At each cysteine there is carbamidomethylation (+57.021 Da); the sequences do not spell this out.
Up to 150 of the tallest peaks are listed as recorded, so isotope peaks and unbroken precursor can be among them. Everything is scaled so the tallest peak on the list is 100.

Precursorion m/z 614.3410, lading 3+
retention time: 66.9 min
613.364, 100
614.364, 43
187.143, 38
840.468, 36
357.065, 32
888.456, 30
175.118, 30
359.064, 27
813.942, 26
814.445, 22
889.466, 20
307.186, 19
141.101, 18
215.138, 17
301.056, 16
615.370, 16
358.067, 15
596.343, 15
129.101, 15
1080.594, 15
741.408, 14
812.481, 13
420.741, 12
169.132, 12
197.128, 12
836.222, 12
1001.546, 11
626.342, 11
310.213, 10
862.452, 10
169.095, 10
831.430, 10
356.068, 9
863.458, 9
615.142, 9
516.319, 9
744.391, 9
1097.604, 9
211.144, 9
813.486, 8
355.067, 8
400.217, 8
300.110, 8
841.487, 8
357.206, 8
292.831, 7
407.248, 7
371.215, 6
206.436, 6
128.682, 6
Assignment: TICRPLVIGSMPVLER - 99%
Modified residues: only the fixed ones
Molecular formula: C80H141N23O22S2
Backbone bonds with an ion: 9 of 15
Taxon: Nitrospira moscoviensis
Observed mass: 1840.001 Da
Fragment assignments: 175.118: y1 | 187.143: a2 | 197.128: b2-H2O | 211.144: PL internal | 215.138: b2 | 307.186: y5(2+) | 310.213: PLV internal | 400.217: y3-NH3 | 420.741: b7(2+) | 516.319: y4 | 596.343: y5-NH3 | 741.408: b6 | 744.391: y6 | 812.481: a7 | 813.486: a7 iso1 | 813.942: y14(2+) | 814.445: y14(2+) iso1 | 831.430: y7 | 840.468: b7 | 888.456: y8 | 889.466: y8 iso1 | 1001.546: y9 | 1080.594: b10-NH3 | 1097.604: b10

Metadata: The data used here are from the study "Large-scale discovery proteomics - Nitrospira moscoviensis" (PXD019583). The sample was sourced from Nitrospira moscoviensis. Conditions of this sample: run type: fraction series; strain: M-1; genome: NZ_CP011801.1; material: cells; medium: NOB mineral salts medium with nitrite; setting: membrane bioreactor, steady state; extract: soluble protein fraction, high pH reversed-phase fractionated; fraction: high pH fraction 7. The digesting enzyme was trypsin. Tandem mass spectra were obtained on Q Exactive.